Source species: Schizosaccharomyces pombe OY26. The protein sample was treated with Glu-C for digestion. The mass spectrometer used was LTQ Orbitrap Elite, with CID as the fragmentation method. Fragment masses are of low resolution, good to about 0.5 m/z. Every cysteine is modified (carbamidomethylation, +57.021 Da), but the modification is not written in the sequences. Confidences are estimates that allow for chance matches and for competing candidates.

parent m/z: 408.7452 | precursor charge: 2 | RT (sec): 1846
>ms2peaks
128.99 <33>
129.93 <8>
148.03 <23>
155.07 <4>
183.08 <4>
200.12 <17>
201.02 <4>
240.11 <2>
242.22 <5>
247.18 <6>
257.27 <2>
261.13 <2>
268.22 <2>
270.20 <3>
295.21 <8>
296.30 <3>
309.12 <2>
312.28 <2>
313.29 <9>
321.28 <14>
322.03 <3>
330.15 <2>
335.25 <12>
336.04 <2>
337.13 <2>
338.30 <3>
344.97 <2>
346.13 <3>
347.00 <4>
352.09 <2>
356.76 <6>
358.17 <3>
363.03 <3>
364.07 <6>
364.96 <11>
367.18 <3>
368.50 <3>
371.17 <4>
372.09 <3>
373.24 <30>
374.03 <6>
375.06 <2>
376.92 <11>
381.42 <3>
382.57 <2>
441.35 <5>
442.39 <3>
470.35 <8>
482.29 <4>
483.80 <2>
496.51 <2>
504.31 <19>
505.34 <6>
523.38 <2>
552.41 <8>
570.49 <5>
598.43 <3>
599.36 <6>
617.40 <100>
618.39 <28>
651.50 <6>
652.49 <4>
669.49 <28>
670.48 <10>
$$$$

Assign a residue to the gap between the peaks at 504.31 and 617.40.
The gap is 113.09, which matches leucine or isoleucine (L/I), residue mass 113.08.

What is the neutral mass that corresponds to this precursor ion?
The neutral mass is 815.476 Da, from (m/z − 1.00728) × 2.

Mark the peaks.
148.03 y1 +E | 247.18 y2 +V | 504.31 y4 +KE | 617.40 y5 +L | 373.24 y6²⁺ +K | 200.12 b2 +AK | 313.29 b3 +L | 441.35 b4 +K | 570.49 b5 +E | 669.49 b6 +V | 335.25 b6²⁺ | 358.17 y3-H2O | 599.36 y5-H2O | 183.08 b2-NH3 | 295.21 b3-H2O | 552.41 b5-H2O | 651.50 b6-H2O | 505.34 y4+i | 618.39 y5+i | 670.48 b6+i

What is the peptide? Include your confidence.
AKLKEVE, probability 99%

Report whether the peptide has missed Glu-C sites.
1 found, after E5.

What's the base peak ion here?
You are looking at y5 at m/z 617.40, which corresponds to the last 5 residues (LKEVE), charge 1+.